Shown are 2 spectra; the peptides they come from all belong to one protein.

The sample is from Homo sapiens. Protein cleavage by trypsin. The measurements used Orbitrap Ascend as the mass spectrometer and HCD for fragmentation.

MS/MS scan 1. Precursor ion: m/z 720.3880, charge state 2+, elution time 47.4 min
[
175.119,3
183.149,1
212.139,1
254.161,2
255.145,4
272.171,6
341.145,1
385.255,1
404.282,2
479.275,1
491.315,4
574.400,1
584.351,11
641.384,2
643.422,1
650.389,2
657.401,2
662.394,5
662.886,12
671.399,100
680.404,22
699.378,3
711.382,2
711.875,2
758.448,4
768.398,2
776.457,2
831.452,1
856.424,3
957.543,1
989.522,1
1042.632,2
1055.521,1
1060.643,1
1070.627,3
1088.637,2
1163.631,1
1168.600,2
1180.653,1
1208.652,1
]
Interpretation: [TMTpro]-LRS[Phospho]DGAAIPR
How sure: 99%
Not ruled out: n/a
Annotation: 175.119: y1, 272.171: y2, 385.255: y3, 584.351: y6, 699.378: y7, 574.400: b2, 856.424: b4, 1055.521: b7, 1168.600: b8, 254.161: y2-18, 255.145: y2-17, 768.398: y8-98, 643.422: b3-98, 758.448: b4-98, 957.543: b7-98, 479.275: b7-98^2+, 1070.627: b8-98, 671.399: prec-98^2+, 711.382: prec-18^2+, 711.875: prec-17^2+

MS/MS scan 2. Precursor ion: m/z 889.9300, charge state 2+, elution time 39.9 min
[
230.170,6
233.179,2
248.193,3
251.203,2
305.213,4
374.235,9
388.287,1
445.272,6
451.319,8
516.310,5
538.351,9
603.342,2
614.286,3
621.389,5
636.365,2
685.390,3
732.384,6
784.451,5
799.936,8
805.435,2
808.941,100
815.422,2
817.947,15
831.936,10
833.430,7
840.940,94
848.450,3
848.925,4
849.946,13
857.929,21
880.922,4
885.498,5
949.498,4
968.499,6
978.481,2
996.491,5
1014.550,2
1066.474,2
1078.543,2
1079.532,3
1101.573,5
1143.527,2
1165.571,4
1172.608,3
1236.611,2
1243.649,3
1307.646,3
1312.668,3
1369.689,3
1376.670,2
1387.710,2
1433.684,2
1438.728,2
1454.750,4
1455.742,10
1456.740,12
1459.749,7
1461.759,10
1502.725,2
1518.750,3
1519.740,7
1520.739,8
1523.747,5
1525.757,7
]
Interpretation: [TMTpro]-S[Phospho]AASETYM[Oxidation]SK[TMTpro]
How sure: 99%
Not ruled out: n/a
Annotation: 451.319: y1, 538.351: y2, 685.390: y3, 848.450: y4, 949.498: y5, 1078.543: y6, 1165.571: y7, 1236.611: y8, 1307.646: y9, 614.286: b3, 621.389: y3-64, 784.451: y4-64, 885.498: y5-64, 1101.573: y7-64, 1172.608: y8-64, 1243.649: y9-64, 445.272: b2-98, 516.310: b3-98, 603.342: b4-98, 732.384: b5-98, 833.430: b6-98, 996.491: b7-98, 1143.527: b8-98, 840.940: prec-98^2+, 857.929: prec-64^2+, 880.922: prec-18^2+, 305.213: tag ion

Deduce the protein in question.
SLIT-ROBO Rho GTPase-activating protein 3 (SRGAP3, O43295).

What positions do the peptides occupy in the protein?
SAASETYMSK (413-422), LRSDGAAIPR (856-865).

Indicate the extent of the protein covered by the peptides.
Out of 1099 residues, 20; that is 2%.